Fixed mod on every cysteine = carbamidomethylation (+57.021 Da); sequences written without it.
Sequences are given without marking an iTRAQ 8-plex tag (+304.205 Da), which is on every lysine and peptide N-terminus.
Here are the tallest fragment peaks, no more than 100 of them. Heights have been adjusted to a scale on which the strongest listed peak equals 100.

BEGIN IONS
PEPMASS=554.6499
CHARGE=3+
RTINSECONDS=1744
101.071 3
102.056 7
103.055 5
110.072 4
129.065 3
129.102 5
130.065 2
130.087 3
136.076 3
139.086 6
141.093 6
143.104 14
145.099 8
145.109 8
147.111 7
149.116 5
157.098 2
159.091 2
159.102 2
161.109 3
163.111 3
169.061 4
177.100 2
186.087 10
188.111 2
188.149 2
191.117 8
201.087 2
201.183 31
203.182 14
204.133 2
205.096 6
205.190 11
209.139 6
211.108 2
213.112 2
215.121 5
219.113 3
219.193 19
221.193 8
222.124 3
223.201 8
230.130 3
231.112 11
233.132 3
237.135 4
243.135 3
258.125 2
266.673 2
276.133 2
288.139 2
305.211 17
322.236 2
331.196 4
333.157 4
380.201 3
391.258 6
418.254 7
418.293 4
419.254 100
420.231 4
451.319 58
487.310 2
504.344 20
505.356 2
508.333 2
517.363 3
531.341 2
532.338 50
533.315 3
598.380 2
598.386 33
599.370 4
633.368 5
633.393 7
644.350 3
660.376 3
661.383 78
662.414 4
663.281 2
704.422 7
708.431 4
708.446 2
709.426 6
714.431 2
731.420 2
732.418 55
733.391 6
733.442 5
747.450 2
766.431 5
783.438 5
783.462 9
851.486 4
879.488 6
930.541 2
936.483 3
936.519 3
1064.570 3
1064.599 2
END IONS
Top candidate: NIEAFGQFK - high
Molecular formula: C63[13C]14H120N18[15N]2O20
Calculated monoisotopic mass: 1660.9398 Da
Error: -7.2 ppm
Intensity explained: 62%
Cleavages seen: 8 of 8
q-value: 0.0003
Source protein: Complement component C9 (C9, A0ABI8A5A3)
Protein's organism: Felis catus
Measured neutral mass: 1660.928 Da
Order not fixed by the main ion series: none
Assignments:
101.071  imm(Q)
102.056  imm(E)
177.100  internal-FG-CO
186.087  internal-GQ
191.117  internal-AF-CO
201.087  internal-EA
205.096  internal-FG
219.113  internal-AF
243.135  internal-IE
276.133  internal-QF
305.211  tag ion
333.157  internal-FGQ
391.258  a(1)
419.254  b(1)
451.319  y(1)
504.344  a(2)
532.338  b(2)
598.386  y(2)
633.393  a(3)
644.350  b(3)-NH3
661.383  b(3)
704.422  a(4)
708.431  y(3)-H2O
709.426  y(3)-NH3
732.418  b(4)
766.431  y(4)-NH3
783.462  y(4)
879.488  b(5)
930.541  y(5)
936.519  b(6)
1064.570  b(7)

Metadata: The biological source of the sample is Felis catus. Conditions of this sample: time: 7 days post-infection. Proteins were proteolysed with trypsin. Recorded on TripleTOF 5600.